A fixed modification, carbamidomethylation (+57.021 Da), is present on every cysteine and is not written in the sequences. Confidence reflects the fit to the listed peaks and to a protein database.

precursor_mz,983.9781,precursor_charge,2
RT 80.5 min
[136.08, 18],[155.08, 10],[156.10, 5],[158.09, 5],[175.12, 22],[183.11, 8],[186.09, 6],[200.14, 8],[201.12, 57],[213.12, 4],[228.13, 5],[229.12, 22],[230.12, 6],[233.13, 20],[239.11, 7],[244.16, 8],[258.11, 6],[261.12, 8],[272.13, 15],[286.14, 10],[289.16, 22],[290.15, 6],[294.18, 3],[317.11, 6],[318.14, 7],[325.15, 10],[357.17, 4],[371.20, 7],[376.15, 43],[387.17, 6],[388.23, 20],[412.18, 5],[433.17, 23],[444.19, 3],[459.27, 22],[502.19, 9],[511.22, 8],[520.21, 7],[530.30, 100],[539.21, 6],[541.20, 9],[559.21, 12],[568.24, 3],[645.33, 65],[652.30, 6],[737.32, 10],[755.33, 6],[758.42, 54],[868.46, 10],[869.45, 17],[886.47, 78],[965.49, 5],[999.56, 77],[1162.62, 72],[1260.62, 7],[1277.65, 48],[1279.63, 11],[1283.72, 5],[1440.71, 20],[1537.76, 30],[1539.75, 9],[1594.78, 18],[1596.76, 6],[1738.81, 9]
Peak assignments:
* 175.12 = y1 +R
* 289.16 = y2 +N
* 388.23 = y3 +V
* 459.27 = y4 +A
* 530.30 = y5 +A
* 645.33 = y6 +D
* 758.42 = y7 +I
* 886.47 = y8 +Q
* 999.56 = y9 +L
* 1162.62 = y10 +Y
* 1277.65 = y11 +D
* 1440.71 = y12 +Y
* 1537.76 = y13 +P
* 1594.78 = y14 +G
* 229.12 = b2 +DI
* 286.14 = b3 +G
* 158.09 = y1-NH3
* 272.13 = y2-NH3
* 868.46 = y8-H2O
* 869.45 = y8-NH3
* 1260.62 = y11-NH3
* 412.18 = b5-H2O
* 201.12 = a2
* 155.08 = int. GP
* 233.13 = int. PY-CO
* 258.11 = int. DAA
* 261.12 = int. PY
* 318.14 = int. GPY
* 357.17 = int. QID
* 376.15 = int. PYD
* 433.17 = int. GPYD
* 539.21 = int. PYDY
* 652.30 = int. PYDYL
* 136.08 = immonium Y
Candidate sequences:
1) DIGSGPYDYLQIDAAVNR (0.99)
Molecular formula: C86H131N23O30
Mass error: -0.8 ppm
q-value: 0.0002
Observed mass: 1965.942 Da
Order not shown by the fragments: D1-I2

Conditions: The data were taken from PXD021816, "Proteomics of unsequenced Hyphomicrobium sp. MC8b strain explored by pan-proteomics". In terms of species, the sample is from Hyphomicrobium sp. MC8b. The sample: strain: MC8b; material: cells; medium: mineral minimal medium; time: exponential phase; genome: PRJEB40967. Protease used: trypsin. Analysis was carried out on Q Exactive HF.